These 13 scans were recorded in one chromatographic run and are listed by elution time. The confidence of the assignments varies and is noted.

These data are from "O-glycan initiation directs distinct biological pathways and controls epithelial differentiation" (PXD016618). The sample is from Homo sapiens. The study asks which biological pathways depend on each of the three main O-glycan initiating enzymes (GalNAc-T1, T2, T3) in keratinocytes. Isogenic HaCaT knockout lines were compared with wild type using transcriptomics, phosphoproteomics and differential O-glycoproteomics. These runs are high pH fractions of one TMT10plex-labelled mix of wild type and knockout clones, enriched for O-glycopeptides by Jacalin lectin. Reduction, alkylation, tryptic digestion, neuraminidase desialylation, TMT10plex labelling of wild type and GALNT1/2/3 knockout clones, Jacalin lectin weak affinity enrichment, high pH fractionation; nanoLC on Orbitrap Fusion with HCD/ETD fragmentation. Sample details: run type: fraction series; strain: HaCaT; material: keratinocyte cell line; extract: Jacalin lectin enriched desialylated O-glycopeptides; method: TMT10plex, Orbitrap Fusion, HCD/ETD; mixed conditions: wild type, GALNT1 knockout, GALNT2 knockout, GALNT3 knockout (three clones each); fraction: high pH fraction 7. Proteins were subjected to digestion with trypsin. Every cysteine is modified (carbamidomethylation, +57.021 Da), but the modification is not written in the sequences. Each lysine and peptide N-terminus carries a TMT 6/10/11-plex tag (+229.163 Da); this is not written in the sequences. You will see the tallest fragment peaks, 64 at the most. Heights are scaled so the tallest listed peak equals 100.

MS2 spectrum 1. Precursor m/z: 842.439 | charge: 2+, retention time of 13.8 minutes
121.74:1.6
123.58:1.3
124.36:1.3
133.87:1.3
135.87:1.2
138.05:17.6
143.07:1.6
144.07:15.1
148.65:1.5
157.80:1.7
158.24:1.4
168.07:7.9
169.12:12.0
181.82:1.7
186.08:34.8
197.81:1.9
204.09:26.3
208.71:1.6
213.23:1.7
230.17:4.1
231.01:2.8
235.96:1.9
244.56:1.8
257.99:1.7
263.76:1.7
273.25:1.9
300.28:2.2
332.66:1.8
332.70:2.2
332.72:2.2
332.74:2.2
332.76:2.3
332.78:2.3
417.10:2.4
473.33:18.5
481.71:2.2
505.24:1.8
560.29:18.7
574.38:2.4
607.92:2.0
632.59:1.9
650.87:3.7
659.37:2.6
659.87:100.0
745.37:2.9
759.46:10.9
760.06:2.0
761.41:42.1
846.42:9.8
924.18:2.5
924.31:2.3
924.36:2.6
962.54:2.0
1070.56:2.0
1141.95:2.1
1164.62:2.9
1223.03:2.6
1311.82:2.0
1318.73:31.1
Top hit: unknown

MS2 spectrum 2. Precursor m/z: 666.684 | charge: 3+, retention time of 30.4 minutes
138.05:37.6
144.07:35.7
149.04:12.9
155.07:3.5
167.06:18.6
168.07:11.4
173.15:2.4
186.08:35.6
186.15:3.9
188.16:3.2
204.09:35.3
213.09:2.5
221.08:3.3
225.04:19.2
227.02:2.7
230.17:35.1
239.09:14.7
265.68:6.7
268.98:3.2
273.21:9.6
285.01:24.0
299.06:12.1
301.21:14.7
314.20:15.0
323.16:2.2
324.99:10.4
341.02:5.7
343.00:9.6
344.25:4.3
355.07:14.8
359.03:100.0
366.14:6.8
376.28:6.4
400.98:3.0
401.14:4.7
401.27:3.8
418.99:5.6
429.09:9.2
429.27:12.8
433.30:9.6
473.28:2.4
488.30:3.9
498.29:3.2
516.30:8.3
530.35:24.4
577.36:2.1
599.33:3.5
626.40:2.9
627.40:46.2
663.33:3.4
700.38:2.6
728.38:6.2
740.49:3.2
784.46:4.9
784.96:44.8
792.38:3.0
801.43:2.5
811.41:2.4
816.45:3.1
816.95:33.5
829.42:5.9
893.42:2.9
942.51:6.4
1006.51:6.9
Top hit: AQSM(+15.99)ETLPPGK, carrying O-linked sugar of composition HexNAc1Hex1 (+365.132 Da) at an undetermined site
Certainty: 0.90
Close rivals: n/a
Interpreted peaks:
oxonium HexNAc fragment	138.05
oxonium HexNAc fragment	144.07
oxonium HexNAc-2H2O	168.07
oxonium HexNAc-H2O	186.08
oxonium HexNAc	204.09
cleaved tag	230.17
y3^2+	265.68
a1	273.21
b1	301.21
y4^2+	314.20
oxonium HexHexNAc	366.14
y1	376.28
a2	401.27
b2	429.27
y2	433.30
a3	488.30
b3-18	498.29
b3	516.30
y3	530.35
b4-64	599.33
y4	627.40
b4	663.33
b5-64	728.38
y5	740.49
b5	792.38
Y0^2+	816.95
b6-64	829.42
b6	893.42
b7-64	942.51
b7	1006.51

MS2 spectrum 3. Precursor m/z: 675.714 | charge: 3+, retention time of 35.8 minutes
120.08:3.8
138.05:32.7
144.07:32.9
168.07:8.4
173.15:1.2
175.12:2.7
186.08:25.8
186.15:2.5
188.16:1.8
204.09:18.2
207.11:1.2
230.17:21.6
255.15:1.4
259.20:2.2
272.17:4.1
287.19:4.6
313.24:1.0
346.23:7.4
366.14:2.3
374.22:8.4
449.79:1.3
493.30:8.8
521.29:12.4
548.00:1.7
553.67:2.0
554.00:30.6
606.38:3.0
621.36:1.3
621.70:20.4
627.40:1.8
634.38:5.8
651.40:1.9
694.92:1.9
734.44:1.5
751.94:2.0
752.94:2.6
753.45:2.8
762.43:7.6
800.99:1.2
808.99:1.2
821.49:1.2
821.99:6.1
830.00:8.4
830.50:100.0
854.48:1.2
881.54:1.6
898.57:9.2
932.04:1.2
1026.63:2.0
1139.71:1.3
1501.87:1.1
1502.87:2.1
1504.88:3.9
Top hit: GSFLQPTAKPR, carrying O-linked sugar of composition HexNAc1Hex1 (+365.132 Da) at an undetermined site
Certainty: 0.90
Close rivals: n/a
Interpreted peaks:
immonium F	120.08
oxonium HexNAc fragment	138.05
oxonium HexNAc fragment	144.07
oxonium HexNAc-2H2O	168.07
y1	175.12
oxonium HexNAc-H2O	186.08
oxonium HexNAc	204.09
cleaved tag	230.17
y2-17	255.15
a1	259.20
y2	272.17
b1	287.19
a2	346.23
oxonium HexHexNAc	366.14
b2	374.22
y6^2+	449.79
a3	493.30
b3	521.29
Y0^3+	554.00
a4	606.38
Y1^3+	621.70
int PTAK	627.40
b4	634.38
b9^2+	694.92
b10-18^2+	734.44
b5	762.43
Y0^2+	830.50
y6-17	881.54
y6	898.57
Y1^2+	932.04
y7	1026.63
y8	1139.71

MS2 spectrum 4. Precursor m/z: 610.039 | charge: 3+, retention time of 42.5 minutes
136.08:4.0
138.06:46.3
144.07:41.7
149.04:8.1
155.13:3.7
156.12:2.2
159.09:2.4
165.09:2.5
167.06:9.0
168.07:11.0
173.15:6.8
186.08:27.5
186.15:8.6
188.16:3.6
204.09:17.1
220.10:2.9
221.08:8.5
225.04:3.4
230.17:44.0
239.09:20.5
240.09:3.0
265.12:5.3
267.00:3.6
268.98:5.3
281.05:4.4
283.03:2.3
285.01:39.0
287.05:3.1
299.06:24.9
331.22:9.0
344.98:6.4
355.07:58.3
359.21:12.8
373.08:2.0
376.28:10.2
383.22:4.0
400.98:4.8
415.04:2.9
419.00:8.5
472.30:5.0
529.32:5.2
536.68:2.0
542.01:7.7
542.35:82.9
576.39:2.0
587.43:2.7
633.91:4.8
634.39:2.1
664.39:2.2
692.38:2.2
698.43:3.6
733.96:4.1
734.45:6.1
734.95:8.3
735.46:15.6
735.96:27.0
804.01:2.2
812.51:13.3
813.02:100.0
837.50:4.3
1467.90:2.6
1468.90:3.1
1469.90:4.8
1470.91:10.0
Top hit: ELGYT(+203.08)VKK
Certainty: 0.90
Close rivals: n/a
Interpreted peaks:
immonium Y	136.08
oxonium HexNAc fragment	138.06
oxonium HexNAc fragment	144.07
oxonium HexNAc-2H2O	168.07
oxonium HexNAc-H2O	186.08
oxonium HexNAc	204.09
cleaved tag	230.17
a1	331.22
b1	359.21
y1	376.28
b2	472.30
b3	529.32
Y0^3+	542.35
y7^2+	633.91
a4	664.39
b4	692.38
Y0^2+	813.02

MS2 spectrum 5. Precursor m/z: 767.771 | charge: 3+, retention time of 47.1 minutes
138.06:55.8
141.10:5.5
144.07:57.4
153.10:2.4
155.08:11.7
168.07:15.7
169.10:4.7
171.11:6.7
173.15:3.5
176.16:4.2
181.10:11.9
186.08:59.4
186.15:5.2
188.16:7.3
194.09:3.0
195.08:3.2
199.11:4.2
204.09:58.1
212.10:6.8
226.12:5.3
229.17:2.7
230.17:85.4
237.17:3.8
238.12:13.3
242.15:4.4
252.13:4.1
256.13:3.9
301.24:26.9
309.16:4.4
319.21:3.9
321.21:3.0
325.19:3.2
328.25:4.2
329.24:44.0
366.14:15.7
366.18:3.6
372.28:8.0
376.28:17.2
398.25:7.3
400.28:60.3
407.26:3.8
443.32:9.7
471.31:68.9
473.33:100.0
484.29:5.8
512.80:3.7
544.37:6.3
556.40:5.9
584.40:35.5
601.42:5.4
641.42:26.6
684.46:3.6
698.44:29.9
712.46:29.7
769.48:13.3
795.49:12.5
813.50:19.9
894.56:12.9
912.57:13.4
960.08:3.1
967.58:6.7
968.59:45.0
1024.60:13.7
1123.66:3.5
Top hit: VAALQTVGPTAGPAPK + O-linked sugar of composition HexNAc1Hex1 (+365.132 Da) (site open)
Certainty: 0.90
Close rivals: n/a
Interpreted peaks:
oxonium HexNAc fragment	138.06
int PA-28	141.10
oxonium HexNAc fragment	144.07
int GP	155.08
oxonium HexNAc-2H2O	168.07
int PA	169.10
int PT-28	171.11
int PT-18	181.10
oxonium HexNAc-H2O	186.08
int PT	199.11
oxonium HexNAc	204.09
int AGP	226.12
cleaved tag	230.17
y2^2+	237.17
int GPT-18	238.12
int LQ	242.15
int GPT	256.13
a1	301.24
y4^2+	321.21
b1	329.24
oxonium HexHexNAc	366.14
a2	372.28
y1	376.28
b2	400.28
a3	443.32
b3	471.31
y2	473.33
y8^2+	484.29
y9^2+	512.80
y3	544.37
a4	556.40
b4	584.40
y4	641.42
a5	684.46
y5	698.44
b5	712.46
y6	769.48
b6-18	795.49
b6	813.50
b7-18	894.56
b7	912.57
y8	967.58
Y0^2+	968.59
y9	1024.60
y10	1123.66

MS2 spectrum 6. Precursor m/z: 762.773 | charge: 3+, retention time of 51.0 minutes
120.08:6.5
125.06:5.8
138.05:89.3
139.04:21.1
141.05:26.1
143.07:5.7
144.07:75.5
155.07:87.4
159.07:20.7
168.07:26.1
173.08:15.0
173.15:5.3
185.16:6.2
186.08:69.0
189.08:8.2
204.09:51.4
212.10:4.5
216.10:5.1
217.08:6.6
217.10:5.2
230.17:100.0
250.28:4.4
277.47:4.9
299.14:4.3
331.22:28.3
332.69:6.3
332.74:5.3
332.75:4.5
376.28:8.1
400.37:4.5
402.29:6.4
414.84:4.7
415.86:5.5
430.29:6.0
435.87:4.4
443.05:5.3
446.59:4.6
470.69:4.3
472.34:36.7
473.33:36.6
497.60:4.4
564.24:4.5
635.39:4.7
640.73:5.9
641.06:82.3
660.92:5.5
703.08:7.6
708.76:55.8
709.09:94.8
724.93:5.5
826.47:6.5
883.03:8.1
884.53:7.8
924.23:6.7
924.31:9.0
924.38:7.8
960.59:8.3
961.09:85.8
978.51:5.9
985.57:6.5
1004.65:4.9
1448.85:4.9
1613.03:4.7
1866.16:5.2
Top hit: TVTFANDLKPK with O-linked sugar of composition HexNAc1Hex1 (+365.132 Da) (unlocalised)
Certainty: 0.90
Close rivals: n/a
Interpreted peaks:
immonium F	120.08
oxonium HexNAc fragment	138.05
oxonium HexNAc fragment	144.07
oxonium HexNAc-2H2O	168.07
oxonium HexNAc-H2O	186.08
oxonium HexNAc	204.09
cleaved tag	230.17
b1	331.22
y1	376.28
a2	402.29
b2	430.29
y4^2+	472.34
y2	473.33
Y0^3+	641.06
Y1^3+	708.76
Y1^3+ 13C	709.09
b9^2+	724.93
Y0^2+	961.09
b7	978.51
b9	1448.85

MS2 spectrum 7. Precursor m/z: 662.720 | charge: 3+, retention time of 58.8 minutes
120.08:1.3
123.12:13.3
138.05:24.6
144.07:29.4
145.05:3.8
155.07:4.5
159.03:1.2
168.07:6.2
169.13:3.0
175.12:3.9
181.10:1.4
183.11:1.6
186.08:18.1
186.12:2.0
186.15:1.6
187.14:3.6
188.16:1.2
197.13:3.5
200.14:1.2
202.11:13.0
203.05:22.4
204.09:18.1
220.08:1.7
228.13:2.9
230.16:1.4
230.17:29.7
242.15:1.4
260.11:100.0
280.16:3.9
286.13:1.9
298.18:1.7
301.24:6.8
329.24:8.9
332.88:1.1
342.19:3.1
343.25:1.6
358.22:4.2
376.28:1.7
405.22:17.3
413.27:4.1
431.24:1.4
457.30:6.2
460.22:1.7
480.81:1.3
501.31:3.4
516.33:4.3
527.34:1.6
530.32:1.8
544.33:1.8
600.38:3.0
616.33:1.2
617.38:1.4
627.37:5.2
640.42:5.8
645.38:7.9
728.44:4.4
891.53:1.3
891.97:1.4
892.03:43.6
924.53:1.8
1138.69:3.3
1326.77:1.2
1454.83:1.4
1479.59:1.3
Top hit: VQSTPVTIQVINVR + O-linked sugar of composition HexNAc1 (+203.079 Da) (site open)
Certainty: 0.90
Close rivals: n/a
Interpreted peaks:
oxonium HexNAc fragment	138.05
oxonium HexNAc fragment	144.07
oxonium HexNAc-2H2O	168.07
int PV-28	169.13
y1	175.12
oxonium HexNAc-H2O	186.08
int PV	197.13
int QV-28	200.14
oxonium HexNAc	204.09
int QV	228.13
cleaved tag	230.17
int IQ	242.15
int TPV-18	280.16
int TPV	298.18
a1	301.24
b1	329.24
b2	457.30
y4	501.31
a3	516.33
b3	544.33
y5	600.38
a4	617.38
b4-18	627.37
b4	645.38
y6	728.44
Y0^2+	892.03
b7-18	924.53
y10	1138.69
y12	1326.77
y13	1454.83

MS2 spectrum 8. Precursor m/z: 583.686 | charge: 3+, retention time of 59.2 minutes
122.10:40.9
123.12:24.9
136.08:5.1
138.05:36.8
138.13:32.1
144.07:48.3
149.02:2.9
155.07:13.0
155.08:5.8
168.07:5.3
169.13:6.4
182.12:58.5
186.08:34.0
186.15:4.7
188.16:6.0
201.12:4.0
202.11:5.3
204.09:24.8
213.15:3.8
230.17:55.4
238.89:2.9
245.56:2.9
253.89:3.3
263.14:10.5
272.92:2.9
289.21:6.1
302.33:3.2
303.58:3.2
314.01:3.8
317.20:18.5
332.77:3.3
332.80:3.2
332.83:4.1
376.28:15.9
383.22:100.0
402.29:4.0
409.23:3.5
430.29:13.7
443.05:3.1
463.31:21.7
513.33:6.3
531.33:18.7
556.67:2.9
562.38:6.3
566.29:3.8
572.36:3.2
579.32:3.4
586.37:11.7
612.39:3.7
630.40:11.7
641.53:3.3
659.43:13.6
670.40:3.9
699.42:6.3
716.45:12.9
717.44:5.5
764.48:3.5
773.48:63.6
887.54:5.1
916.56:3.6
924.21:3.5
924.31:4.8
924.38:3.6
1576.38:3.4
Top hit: SLTVSLGPVSK, carrying O-linked sugar of composition HexNAc1 (+203.079 Da) at an undetermined site
Certainty: 0.90
Close rivals: n/a
Interpreted peaks:
oxonium HexNAc fragment	138.05
oxonium HexNAc fragment	144.07
int GP	155.08
oxonium HexNAc-2H2O	168.07
oxonium HexNAc-H2O	186.08
int TV	201.12
oxonium HexNAc	204.09
cleaved tag	230.17
a1	289.21
b1	317.20
y1	376.28
a2	402.29
b2	430.29
y2	463.31
b3-18	513.33
b3	531.33
y3	562.38
b4-18	612.39
b4	630.40
y4	659.43
b5-18	699.42
y5	716.45
b5	717.44
Y0^2+	773.48
b7	887.54
y7	916.56

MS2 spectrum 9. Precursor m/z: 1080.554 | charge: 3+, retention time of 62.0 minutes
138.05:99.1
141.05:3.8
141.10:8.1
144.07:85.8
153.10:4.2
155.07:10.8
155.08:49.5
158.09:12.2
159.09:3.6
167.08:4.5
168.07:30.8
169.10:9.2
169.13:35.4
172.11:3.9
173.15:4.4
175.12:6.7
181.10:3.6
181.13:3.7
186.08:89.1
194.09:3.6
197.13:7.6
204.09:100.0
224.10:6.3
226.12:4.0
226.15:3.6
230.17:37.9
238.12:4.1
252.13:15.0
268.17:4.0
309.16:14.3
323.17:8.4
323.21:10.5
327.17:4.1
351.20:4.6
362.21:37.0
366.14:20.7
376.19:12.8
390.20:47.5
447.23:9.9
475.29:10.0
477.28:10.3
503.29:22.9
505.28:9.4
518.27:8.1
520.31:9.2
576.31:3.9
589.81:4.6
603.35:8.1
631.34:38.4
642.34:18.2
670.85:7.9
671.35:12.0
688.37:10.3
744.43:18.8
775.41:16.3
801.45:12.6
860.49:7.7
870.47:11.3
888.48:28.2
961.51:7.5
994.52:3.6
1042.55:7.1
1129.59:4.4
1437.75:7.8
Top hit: CLQLGSPGPGPVAAGPGPASVSGLAAGSGR and O-linked sugar of composition HexNAc1Hex1 (+365.132 Da), position not fixed by the fragments
Certainty: 0.90
Close rivals: n/a
Interpreted peaks:
oxonium HexNAc fragment	138.05
int PA-28	141.10
oxonium HexNAc fragment	144.07
int PG	155.08
y1-17	158.09
oxonium HexNAc-2H2O	168.07
int PA	169.10
int PV-28	169.13
y1	175.12
oxonium HexNAc-H2O	186.08
int PV	197.13
oxonium HexNAc	204.09
int AGP	226.12
cleaved tag	230.17
int PGP	252.13
int PVA	268.17
int PGPG	309.16
int PGPA	323.17
int PGPV	351.20
a1	362.21
oxonium HexHexNAc	366.14
y4	376.19
b1	390.20
y5	447.23
a2	475.29
b2	503.29
int PGPGPV	505.28
y6	518.27
a3	603.35
b3	631.34
y15^2+	642.34
y16^2+	670.85
y8-17	671.35
y8	688.37
b4	744.43
y9	775.41
b5	801.45
a6	860.49
b6-18	870.47
b6	888.48
y11	961.51
b8	1042.55
y13	1129.59
Y0^2+	1437.75

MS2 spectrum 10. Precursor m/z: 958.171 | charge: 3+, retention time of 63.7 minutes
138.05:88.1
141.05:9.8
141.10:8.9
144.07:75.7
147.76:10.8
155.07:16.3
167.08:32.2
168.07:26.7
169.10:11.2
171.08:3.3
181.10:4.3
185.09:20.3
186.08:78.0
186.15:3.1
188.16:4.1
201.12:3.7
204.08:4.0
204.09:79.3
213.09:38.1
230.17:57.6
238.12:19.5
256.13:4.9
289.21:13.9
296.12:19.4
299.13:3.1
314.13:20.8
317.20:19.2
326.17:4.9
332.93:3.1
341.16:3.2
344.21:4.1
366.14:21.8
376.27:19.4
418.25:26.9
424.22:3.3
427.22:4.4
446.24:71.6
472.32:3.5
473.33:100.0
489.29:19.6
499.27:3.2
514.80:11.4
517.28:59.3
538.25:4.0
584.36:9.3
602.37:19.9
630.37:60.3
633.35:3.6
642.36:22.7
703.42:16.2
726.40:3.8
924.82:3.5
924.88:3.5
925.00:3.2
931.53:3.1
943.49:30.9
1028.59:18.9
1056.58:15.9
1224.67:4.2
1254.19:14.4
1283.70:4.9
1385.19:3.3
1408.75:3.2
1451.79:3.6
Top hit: SEALPTDLPAPSAPDLTEPK and O-linked sugar of composition HexNAc1Hex1 (+365.132 Da), position not fixed by the fragments
Certainty: 0.90
Close rivals: n/a
Interpreted peaks:
oxonium HexNAc fragment	138.05
int PA-28	141.10
oxonium HexNAc fragment	144.07
int PS-18	167.08
oxonium HexNAc-2H2O	168.07
int PA	169.10
int PS	185.09
oxonium HexNAc-H2O	186.08
oxonium HexNAc	204.09
int PD	213.09
cleaved tag	230.17
int APS-18	238.12
int APS	256.13
a1	289.21
int PTD-18	296.12
int PTD	314.13
b1	317.20
int DLP	326.17
oxonium HexHexNAc	366.14
y1	376.27
a2	418.25
int PAPSA	424.22
int LPTD	427.22
b2	446.24
y2	473.33
a3	489.29
b3-18	499.27
y7^2+	514.80
b3	517.28
y3-18	584.36
y3	602.37
b4	630.37
y10-18^2+	633.35
y10^2+	642.36
y4	703.42
y12^2+	726.40
y6	931.53
b7	943.49
y7	1028.59
b8	1056.58
b10	1224.67
Y0^2+	1254.19
y10	1283.70
b12	1408.75
y12	1451.79

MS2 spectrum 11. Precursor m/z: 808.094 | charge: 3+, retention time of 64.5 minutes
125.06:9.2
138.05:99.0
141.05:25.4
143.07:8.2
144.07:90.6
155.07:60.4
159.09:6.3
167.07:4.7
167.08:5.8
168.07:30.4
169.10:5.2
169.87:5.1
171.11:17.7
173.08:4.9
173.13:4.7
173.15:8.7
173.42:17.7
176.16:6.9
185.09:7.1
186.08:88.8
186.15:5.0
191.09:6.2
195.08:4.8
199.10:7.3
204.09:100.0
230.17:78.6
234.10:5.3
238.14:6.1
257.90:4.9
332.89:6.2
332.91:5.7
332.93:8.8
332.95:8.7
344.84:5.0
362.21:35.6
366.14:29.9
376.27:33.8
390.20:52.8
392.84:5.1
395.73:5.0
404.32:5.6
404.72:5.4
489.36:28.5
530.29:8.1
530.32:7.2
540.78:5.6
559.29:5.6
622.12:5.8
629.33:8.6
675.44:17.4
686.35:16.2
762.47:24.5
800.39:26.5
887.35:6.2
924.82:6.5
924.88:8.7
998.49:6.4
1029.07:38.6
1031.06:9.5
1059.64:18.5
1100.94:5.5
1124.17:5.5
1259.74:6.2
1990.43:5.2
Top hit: CPAAGNPTPSISWLK + O-linked sugar of composition HexNAc1Hex1 (+365.132 Da) (site open)
Certainty: 0.90
Close rivals: n/a
Interpreted peaks:
oxonium HexNAc fragment	138.05
oxonium HexNAc fragment	144.07
immonium W	159.09
int PS-18	167.08
oxonium HexNAc-2H2O	168.07
int PA	169.10
int PS	185.09
oxonium HexNAc-H2O	186.08
oxonium HexNAc	204.09
cleaved tag	230.17
a1	362.21
oxonium HexHexNAc	366.14
y1	376.27
b1	390.20
y2	489.36
a3	530.29
y7^2+	530.32
b4	629.33
y3	675.44
b5	686.35
y4	762.47
b6	800.39
b8	998.49
Y0^2+	1029.07
y7	1059.64

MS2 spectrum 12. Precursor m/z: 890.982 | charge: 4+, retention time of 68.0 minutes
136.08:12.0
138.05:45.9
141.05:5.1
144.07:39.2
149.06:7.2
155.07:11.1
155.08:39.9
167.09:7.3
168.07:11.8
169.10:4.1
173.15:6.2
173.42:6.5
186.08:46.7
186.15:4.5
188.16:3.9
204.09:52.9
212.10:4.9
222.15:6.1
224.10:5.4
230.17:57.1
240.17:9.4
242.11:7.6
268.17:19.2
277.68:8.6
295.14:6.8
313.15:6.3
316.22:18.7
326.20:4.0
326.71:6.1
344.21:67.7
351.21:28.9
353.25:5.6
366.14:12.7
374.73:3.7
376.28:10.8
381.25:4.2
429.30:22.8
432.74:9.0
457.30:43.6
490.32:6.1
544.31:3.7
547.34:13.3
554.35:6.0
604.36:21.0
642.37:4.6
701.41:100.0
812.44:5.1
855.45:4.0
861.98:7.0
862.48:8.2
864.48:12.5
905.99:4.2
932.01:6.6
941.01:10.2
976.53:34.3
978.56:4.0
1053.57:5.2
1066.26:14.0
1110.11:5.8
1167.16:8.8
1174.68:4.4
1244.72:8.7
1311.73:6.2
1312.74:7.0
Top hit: no peptide assigned

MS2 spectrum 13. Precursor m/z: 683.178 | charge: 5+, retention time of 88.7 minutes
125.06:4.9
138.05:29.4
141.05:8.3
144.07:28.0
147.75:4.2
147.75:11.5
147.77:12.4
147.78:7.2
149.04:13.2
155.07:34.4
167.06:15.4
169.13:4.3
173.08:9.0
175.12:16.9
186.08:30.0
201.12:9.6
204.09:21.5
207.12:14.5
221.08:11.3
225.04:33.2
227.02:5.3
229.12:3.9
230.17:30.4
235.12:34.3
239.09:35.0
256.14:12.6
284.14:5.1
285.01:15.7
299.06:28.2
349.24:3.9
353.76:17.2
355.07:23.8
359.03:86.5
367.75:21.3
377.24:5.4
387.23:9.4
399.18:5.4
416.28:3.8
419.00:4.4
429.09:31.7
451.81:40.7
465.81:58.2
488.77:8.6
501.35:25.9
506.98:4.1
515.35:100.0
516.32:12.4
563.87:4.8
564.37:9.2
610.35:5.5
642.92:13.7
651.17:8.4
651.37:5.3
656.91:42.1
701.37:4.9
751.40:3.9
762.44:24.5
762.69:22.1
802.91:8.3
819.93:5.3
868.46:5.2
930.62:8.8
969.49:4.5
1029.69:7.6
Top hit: FKPVVPWPHVEGVEVDLES(+365.13)IRR
Certainty: 0.90
Close rivals: n/a
Interpreted peaks:
oxonium HexNAc fragment	138.05
oxonium HexNAc fragment	144.07
y1	175.12
oxonium HexNAc-H2O	186.08
oxonium HexNAc	204.09
cleaved tag	230.17
a1	349.24
b2^2+	367.75
b1	377.24
y6^2+	387.23
b3^2+	416.28
b4^2+	465.81
b5^2+	515.35
b9^3+	516.32
b6^2+	563.87
b7^2+	656.91
y12^2+	701.37
Y0^4+	762.44
Y0^4+ 13C	762.69
b4	930.62
b5	1029.69